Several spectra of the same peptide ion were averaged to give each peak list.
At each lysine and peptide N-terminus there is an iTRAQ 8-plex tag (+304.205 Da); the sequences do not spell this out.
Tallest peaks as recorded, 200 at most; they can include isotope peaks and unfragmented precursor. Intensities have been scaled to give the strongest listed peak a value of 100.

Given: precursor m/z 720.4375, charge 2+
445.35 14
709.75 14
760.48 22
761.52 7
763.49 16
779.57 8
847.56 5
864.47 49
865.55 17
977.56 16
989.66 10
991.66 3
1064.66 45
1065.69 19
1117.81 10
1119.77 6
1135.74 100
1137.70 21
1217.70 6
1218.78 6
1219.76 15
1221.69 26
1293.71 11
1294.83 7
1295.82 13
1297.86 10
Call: ASITTPNK
Certainty: 99%
PTMs: only the fixed ones; Chemical formula: C49[13C]14H110N16[15N]2O19; Theoretical neutral mass: 1438.8605 Da; Explained intensity: 45%; Backbone bonds with an ion: 5 of 7; Source protein: Glutathione S-transferase DHAR3, chloroplastic (DHAR3, Q8LE52)
Ion assignments: 445.35 = b2-H2O | 760.48 = b5-H2O | 761.52 = b5-H2O iso1 | 763.49 = y4 | 864.47 = y5 | 865.55 = y5 iso1 | 977.56 = y6 | 989.66 = b7 | 1064.66 = y7 | 1065.69 = y7 iso1

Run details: Sampled organism(s): Arabidopsis thaliana. Note that fragmentation was by CID. Low-resolution MS/MS; allow 0.5 m/z on fragment masses.